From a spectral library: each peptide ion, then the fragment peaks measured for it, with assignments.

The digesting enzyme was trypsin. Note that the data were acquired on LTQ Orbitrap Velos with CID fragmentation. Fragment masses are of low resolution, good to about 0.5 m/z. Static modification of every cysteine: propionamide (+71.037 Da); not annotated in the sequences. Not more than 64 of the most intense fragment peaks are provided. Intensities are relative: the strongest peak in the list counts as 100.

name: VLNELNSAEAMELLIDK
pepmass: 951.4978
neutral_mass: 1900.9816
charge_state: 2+
moz: [357.21,375.12,456.17,488.39,552.39,569.30,601.40,666.49,683.40,730.42,731.61,752.46,770.43,807.50,824.49,825.82,836.74,841.53,845.56,861.52,862.57,884.99,906.91,915.22,932.62,933.71,934.59,935.80,938.76,1041.66,1051.60,1060.60,1061.62,1062.62,1093.54,1097.70,1103.59,1127.37,1132.63,1133.64,1140.47,1144.13,1155.59,1172.59,1219.69,1220.75,1284.61,1301.67,1302.68,1315.81,1316.67,1333.72,1334.74,1397.79,1414.68,1415.85,1446.79,1447.85,1527.72,1528.78,1575.87,1623.84,1641.01,1641.92]
abundance: [8,13,11,16,8,14,23,7,11,24,7,8,8,8,21,8,13,10,29,24,9,8,8,8,52,40,12,8,9,8,9,7,66,23,14,8,20,8,52,16,10,18,8,14,62,27,8,11,7,8,17,100,41,8,11,8,28,15,20,9,7,8,8,10]
annotation: ["y3-18","y3","b4","y4","b5-17","b5","y5","b6-17","b6","y6","y6 iso1","b7-18","b7",null,"b8-17",null,null,"b8","y15^2+","y7","y7 iso1",null,null,null,"y8",null,null,null,null,"b10",null,null,"y9","y9 iso1",null,null,null,null,"y10","y10 iso1",null,null,"b11-17","b11","y11","y11 iso1","b12-17","b12","b12 iso1","y12-18","y12-17","y12","y12 iso1","b13-17","b13","b13 iso1","y13","y13 iso1","b14","b14 iso1","y14","b15-17","b15","b15 iso1"]
ID confidence: firm

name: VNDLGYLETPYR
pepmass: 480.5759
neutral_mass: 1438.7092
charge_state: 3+
moz: [214.15,229.04,329.16,333.30,340.26,357.26,361.75,380.61,388.13,389.37,418.51,421.19,423.03,425.06,431.32,432.92,435.27,436.26,437.00,442.20,443.32,445.22,449.00,452.37,453.36,454.45,457.45,459.57,462.32,463.23,464.65,468.86,469.62,471.15,471.78,472.43,474.35,490.68,503.25,536.25,542.01,543.00,547.32,568.76,569.43,597.16,597.92,602.75,604.84,605.96,606.93,620.81,647.33,654.62,655.77,659.51,662.03,663.23,664.16,665.38,668.05,669.06,747.47,760.55]
abundance: [3,3,4,3,4,3,4,7,5,3,4,4,4,4,3,6,7,5,9,10,3,3,4,10,5,6,3,6,20,38,8,100,12,14,9,4,4,11,4,6,29,4,10,9,3,4,4,7,35,34,7,3,9,5,3,5,24,7,4,6,21,3,5,4]
annotation: ["b2",null,"b3",null,null,null,null,null,null,null,null,null,null,null,null,null,"y3",null,null,"b4","b4 iso1",null,null,null,null,null,null,null,"y7-18^2+",null,null,null,null,"y7^2+ or a5",null,null,null,"y8-18^2+",null,"y4",null,null,"y9-18^2+",null,null,null,null,null,"y10-18^2+",null,null,null,"y5-18",null,null,null,"y11-18^2+ or b6",null,null,"y5",null,null,null,null]
ID confidence: firm

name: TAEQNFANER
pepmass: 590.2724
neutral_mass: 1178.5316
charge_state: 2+
moz: [240.07,258.12,302.09,304.20,354.16,418.22,419.22,430.27,431.34,439.74,451.87,472.34,473.28,475.31,477.84,486.64,487.40,489.27,490.30,495.49,496.29,501.23,504.33,525.51,526.33,527.24,528.27,531.18,539.91,544.28,550.15,555.44,563.64,564.45,571.52,572.49,573.36,580.59,581.55,582.38,636.36,637.32,646.29,673.41,674.35,691.44,692.44,732.33,733.44,745.41,750.40,751.40,762.42,774.42,818.57,853.40,861.46,878.46,879.46,932.57,954.40,990.56,1007.53,1008.58]
abundance: [7,5,8,14,6,34,5,18,5,5,7,4,11,5,26,12,5,84,12,27,6,14,75,5,5,14,4,7,12,18,5,6,6,8,8,40,25,80,100,7,48,9,8,5,20,13,5,5,6,9,63,18,9,6,4,5,5,46,16,5,12,5,25,10]
annotation: [null,null,"b3","y2",null,"y3","y3 iso1","b4","b4 iso1","y7^2+",null,"y4-17",null,null,null,null,null,"y4","y4 iso1","y8-18^2+",null,null,"y8^2+",null,null,"b5-17","b5-17 iso1",null,"y9^2+","b5",null,null,null,null,null,null,null,null,"precursor-18^2+",null,"y5","y5 iso1",null,"b6-18","b6-17","b6","b6 iso1","y6-18","y6-17","b7-17","y6","y6 iso1","b7",null,null,null,"y7-17","y7","y7 iso1",null,null,"y8-17","y8","y8 iso1"]
ID confidence: firm

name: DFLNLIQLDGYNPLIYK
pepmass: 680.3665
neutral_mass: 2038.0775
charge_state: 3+
moz: [235.12,263.04,310.10,317.38,357.12,423.04,470.34,479.17,490.29,536.72,541.68,542.35,586.37,589.39,598.41,603.35,604.39,633.42,634.46,638.13,644.55,646.64,653.52,654.45,662.53,663.30,668.77,699.45,703.72,710.06,716.37,717.43,719.01,719.93,743.62,747.41,748.45,752.29,775.63,785.99,800.54,804.44,809.10,827.50,832.38,833.13,844.34,845.37,856.57,865.62,880.17,889.19,910.54,911.49,946.90,957.55,967.49,968.49,1072.53,1082.53,1083.65,1129.63,1177.63,1195.72]
abundance: [5,4,21,4,5,8,6,4,5,4,5,4,6,10,25,31,8,25,6,4,6,8,42,4,100,8,17,13,4,12,57,16,43,5,4,35,10,6,14,4,5,4,13,6,8,5,19,5,13,39,6,29,10,5,4,9,21,10,6,14,6,4,6,5]
annotation: ["a2","b2","y2",null,null,null,"b8-18^2+","b8^2+","b4","b9^2+","y9^2+",null,null,"y10-18^2+","y10^2+","b5","b5 iso1","y5","y5 iso1",null,null,"b11^2+","y11-18^2+",null,"y11^2+",null,null,null,null,"y12-18^2+","b6","b6 iso1","y12^2+",null,null,"y6","y6 iso1","b13^2+","y13^2+",null,null,null,"b14^2+","b7-17","y14^2+",null,"b7","b7 iso1","b15-18^2+","b15^2+",null,"y15^2+","y7","y7 iso1","b16^2+","b8","y8","y8 iso1","b9","y9","y9 iso1","b10","y10-18","y10"]
ID confidence: firm

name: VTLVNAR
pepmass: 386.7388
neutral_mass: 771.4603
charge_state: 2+
moz: [128.03,129.11,138.00,147.03,157.00,173.07,175.06,183.04,185.09,201.06,213.08,246.12,270.10,286.62,288.13,296.14,307.70,308.78,314.22,327.04,328.42,337.21,342.22,343.12,350.05,351.12,352.21,354.56,355.44,357.35,358.66,360.19,364.51,367.61,368.28,369.20,370.20,374.58,375.26,377.73,380.29,413.34,415.26,425.09,444.28,455.27,459.27,460.25,473.54,479.76,485.11,503.25,515.35,522.39,527.30,529.08,530.51,545.32,572.35,573.34,616.34,626.29,673.41,683.36]
abundance: [6,2,2,1,3,14,5,2,2,27,2,2,2,8,1,17,1,12,3,2,2,4,1,1,2,1,1,2,1,2,5,13,3,1,5,8,2,2,2,74,2,5,1,1,1,2,27,2,2,1,1,7,4,3,2,2,1,2,100,4,16,3,12,1]
annotation: [null,null,null,null,null,"a2","y1",null,null,"b2",null,"y2",null,"y5^2+",null,"b3-18",null,null,"b3",null,null,"y6^2+",null,null,null,null,null,null,null,null,null,"y3",null,null,null,null,null,null,null,"precursor-18^2+",null,"b4",null,null,null,null,"y4","y4 iso1",null,null,null,null,null,null,null,null,null,null,"y5","y5 iso1",null,null,"y6",null]
ID confidence: firm

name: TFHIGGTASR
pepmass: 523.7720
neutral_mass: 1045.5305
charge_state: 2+
moz: [221.13,223.10,251.07,262.10,274.09,301.97,358.21,364.86,368.15,376.17,386.15,387.15,390.50,399.83,400.71,412.27,426.17,430.30,434.22,452.25,471.29,472.23,473.19,473.86,484.47,489.30,490.41,491.49,492.52,493.42,494.15,494.90,496.28,497.43,498.29,499.28,500.30,501.58,502.96,506.37,507.22,509.40,512.43,515.05,515.78,541.27,548.25,549.28,556.29,559.20,618.31,619.33,654.19,661.41,662.39,663.47,728.32,729.36,735.23,746.36,747.34,798.42,799.54,834.46]
abundance: [2,2,4,2,2,3,2,2,3,4,23,4,2,100,5,2,2,8,2,2,4,2,3,3,6,6,2,12,5,3,2,3,2,9,2,17,8,4,2,17,3,7,2,36,13,3,49,13,4,2,11,3,3,26,11,2,2,3,2,12,3,8,3,2]
annotation: ["a2",null,null,"y2",null,null,null,null,"b3-18",null,"b3","b3 iso1",null,"y8^2+",null,null,null,null,"y4",null,"a4",null,null,null,null,null,null,null,null,null,null,null,null,null,null,"b4",null,null,null,null,null,null,null,"precursor-18^2+",null,null,"y6","y6 iso1","b5",null,null,null,null,"y7","y7 iso1",null,null,null,null,null,null,"y8","y8 iso1",null]
ID confidence: firm